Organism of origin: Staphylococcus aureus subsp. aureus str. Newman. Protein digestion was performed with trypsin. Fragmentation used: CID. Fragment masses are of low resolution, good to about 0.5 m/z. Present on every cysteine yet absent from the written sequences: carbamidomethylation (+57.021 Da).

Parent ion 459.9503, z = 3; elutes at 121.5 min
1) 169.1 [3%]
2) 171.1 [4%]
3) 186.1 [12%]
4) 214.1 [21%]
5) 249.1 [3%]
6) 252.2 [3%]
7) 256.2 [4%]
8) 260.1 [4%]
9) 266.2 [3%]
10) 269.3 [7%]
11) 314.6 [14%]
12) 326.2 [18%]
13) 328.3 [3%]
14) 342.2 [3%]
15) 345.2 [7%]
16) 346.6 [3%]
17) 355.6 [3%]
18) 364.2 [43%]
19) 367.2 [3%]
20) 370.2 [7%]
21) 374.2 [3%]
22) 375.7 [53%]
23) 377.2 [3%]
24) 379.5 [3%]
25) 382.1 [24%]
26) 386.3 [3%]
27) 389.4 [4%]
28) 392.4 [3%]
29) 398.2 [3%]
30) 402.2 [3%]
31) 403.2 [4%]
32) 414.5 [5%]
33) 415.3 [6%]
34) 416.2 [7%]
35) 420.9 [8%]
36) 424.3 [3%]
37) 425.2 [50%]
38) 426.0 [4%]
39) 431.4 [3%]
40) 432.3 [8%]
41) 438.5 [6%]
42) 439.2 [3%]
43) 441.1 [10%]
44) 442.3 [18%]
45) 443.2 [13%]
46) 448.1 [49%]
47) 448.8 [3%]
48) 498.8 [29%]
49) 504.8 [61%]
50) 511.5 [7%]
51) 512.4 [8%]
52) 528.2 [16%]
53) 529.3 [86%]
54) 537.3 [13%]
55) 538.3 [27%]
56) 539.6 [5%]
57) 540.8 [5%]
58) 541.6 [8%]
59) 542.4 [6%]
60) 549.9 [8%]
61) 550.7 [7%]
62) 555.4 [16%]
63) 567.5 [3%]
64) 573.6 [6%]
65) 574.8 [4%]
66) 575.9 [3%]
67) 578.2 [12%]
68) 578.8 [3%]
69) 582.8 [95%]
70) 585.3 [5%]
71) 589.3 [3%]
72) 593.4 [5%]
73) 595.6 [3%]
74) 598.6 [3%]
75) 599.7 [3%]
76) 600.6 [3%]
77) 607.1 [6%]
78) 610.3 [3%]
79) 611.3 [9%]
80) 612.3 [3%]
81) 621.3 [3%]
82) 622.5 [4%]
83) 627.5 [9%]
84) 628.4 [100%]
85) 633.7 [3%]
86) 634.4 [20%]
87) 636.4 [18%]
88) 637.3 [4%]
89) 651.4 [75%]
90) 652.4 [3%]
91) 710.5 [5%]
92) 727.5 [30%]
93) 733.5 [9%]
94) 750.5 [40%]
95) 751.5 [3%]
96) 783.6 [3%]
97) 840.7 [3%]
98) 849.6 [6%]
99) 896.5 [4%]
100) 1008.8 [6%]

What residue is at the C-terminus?
Lysine [K].

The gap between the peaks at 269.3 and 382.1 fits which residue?
The two peaks differ by 112.8; this matches leucine or isoleucine (L/I), residue mass 113.1.

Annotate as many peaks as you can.
186.1 = a2 | 214.1 = b2 | 252.2 = y2-NH3 | 269.3 = y2 | 314.6 = y5²⁺ | 326.2 = b7²⁺ | 364.2 = y6²⁺ or y3-H2O | 370.2 = b4 | 375.7 = b8²⁺ | 382.1 = y3 | 425.2 = b9²⁺ | 498.8 = b10²⁺ | 504.8 = y9²⁺ | 512.4 = y4-NH3 | 529.3 = y4 | 538.3 = b6 | 555.4 = b11²⁺ | 582.8 = y11²⁺ | 611.3 = y5-NH3 | 612.3 = y5-NH3 iso1 | 628.4 = y5 | 651.4 = b7 | 652.4 = b7 iso1 | 727.5 = y6 | 750.5 = b8 | 751.5 = b8 iso1 | 849.6 = b9

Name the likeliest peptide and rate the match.
NVGVPALVVFLNK(+8)
Probability: 99%
Lower-ranked matches: nothing close

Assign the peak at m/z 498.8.
Identity of m/z 498.8: b10²⁺ - the first 10 residues (NVGVPALVVF), charge 2+.